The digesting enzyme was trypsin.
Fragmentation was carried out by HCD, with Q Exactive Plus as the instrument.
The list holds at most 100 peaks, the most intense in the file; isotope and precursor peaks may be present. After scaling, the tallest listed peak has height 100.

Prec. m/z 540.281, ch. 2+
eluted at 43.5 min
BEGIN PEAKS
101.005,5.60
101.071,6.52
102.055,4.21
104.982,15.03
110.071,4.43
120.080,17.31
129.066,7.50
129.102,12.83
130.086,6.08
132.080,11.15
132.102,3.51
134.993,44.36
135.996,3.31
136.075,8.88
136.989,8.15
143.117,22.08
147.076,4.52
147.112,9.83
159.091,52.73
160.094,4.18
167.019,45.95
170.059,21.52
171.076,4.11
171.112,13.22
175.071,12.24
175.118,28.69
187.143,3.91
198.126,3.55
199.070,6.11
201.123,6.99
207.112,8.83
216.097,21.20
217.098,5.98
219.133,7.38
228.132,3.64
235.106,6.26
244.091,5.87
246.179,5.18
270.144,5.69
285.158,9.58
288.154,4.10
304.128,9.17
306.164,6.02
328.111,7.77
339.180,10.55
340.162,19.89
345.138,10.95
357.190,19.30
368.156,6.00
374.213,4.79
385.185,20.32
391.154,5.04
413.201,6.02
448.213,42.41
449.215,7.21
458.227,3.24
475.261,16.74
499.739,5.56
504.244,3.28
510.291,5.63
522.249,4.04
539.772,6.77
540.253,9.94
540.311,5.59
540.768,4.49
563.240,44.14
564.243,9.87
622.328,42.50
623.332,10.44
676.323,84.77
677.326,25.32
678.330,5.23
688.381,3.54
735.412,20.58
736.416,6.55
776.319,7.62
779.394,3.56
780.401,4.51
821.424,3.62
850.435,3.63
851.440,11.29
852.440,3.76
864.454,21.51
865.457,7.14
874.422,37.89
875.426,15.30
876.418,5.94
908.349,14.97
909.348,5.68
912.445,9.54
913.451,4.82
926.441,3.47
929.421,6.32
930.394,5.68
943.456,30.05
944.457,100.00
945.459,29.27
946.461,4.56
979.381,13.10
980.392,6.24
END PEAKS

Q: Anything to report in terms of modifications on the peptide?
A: No.

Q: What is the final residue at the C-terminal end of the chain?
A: Arginine, written R.

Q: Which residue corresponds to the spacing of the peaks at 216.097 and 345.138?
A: A difference of 129.041 is observed; it matches glutamate (E), residue mass 129.043.

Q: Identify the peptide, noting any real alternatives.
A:
* TNELFTAQR [0.99]

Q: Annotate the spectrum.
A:
- 101.071: Imm-Q
- 102.055: Imm-E
- 120.080: Imm-F
- 175.118: y1
- 199.070: b2-NH3
- 216.097: b2
- 217.098: b2 M+1
- 328.111: b3-NH3
- 345.138: b3
- 357.190: y3-NH3
- 374.213: y3
- 458.227: b4
- 475.261: y4
- 622.328: y5
- 623.332: y5 M+1
- 735.412: y6
- 736.416: y6 M+1
- 864.454: y7
- 865.457: y7 M+1

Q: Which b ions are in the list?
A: b2, b3 and b4.

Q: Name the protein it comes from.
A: Nus factor SuhB (VC_0745, Q9KTY5), residues 121 to 129.